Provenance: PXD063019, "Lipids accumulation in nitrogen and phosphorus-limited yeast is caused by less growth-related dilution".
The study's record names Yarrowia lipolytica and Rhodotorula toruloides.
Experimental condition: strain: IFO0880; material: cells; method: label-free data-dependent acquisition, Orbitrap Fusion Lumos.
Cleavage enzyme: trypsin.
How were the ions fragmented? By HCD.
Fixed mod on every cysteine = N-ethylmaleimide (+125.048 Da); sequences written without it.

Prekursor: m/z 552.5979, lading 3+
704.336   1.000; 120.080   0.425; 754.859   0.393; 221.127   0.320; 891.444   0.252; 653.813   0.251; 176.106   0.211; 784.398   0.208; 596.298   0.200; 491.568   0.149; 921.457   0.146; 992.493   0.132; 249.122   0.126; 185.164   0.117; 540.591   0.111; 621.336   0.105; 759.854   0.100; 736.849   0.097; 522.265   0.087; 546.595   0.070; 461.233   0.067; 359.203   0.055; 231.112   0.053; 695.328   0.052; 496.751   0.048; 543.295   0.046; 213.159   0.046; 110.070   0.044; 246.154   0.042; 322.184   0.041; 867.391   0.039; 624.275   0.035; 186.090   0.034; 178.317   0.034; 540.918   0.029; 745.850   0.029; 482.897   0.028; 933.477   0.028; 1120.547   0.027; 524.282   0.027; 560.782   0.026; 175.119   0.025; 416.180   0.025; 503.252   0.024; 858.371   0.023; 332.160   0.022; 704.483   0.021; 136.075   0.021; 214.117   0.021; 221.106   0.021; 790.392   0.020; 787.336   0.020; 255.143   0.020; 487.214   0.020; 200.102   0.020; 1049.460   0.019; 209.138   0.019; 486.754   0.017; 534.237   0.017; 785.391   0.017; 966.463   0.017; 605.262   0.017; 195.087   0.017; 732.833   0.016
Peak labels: 175.12 y1+; 359.20 y3+; 522.27 y4+; 621.34 y5+; 784.40 y6+; 921.46 y7+; 461.23 y7++; 992.49 y8+; 496.75 y8++; 1120.55 y9+; 560.78 y9++; 596.30 y10++; 653.81 y11++; 704.34 y12++; 754.86 y13++; 249.12 b2+; 255.14 y2-NH3+; 695.33 y12-H2O++; 745.85 y13-H2O++; 231.11 b2-H2O+; 332.16 b3-H2O+; 221.13 a2+; 546.60 precursor-H2O+++; 200.10 int AQ; 416.18 int TDAQ; 110.07 H immonium; 120.08 F immonium; 136.08 Y immonium
Suggested sequence: FTTDAQAHYVYSPR
Match probability: 99%
Elemental formula: C75H106N20O23
Error: -1.3 ppm
Measured neutral mass: 1654.772 Da
Order not shown by the fragments: S12-P13